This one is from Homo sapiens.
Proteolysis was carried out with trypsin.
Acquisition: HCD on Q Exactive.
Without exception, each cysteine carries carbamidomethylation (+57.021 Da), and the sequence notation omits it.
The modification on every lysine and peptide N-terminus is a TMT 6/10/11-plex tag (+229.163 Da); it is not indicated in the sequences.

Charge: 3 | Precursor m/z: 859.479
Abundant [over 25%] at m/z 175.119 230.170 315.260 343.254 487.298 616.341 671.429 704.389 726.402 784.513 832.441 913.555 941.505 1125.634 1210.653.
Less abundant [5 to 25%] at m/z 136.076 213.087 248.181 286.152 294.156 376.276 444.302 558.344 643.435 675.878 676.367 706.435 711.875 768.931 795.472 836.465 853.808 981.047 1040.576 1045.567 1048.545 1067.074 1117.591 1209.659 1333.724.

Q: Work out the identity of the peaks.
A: 175.119 is y1 +R, 487.298 is y4 +ALQ, 616.341 is y5 +E, 941.505 is y8 +PLD, 1040.576 is y9 +V, 675.878 is y12²⁺ +PGR, 726.402 is y13²⁺ +T, 832.441 is y15²⁺ +PD, 1067.074 is y20²⁺, 1117.591 is y21²⁺ +T, 343.254 is b1 +L, 444.302 is b2 +T, 558.344 is b4 +GG, 671.429 is b5 +L, 784.513 is b6 +I, 913.555 is b7 +E, 1125.634 is b9 +PD, 768.931 is b13²⁺, 981.047 is b17²⁺, 1045.567 is b18²⁺ +E, 286.152 is y2-NH3, 1333.724 is y12-NH3, 315.260 is a1, 643.435 is a5, 853.808 is precursor-NH3³⁺, 213.087 is internal PD, 230.170 is whole tag

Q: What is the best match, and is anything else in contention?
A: LTGGLIEPDTPGRVPLDEALQR, probability 0.99

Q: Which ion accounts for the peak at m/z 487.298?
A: Identity of m/z 487.298: y4 - the last 4 residues (ALQR), charge 1+.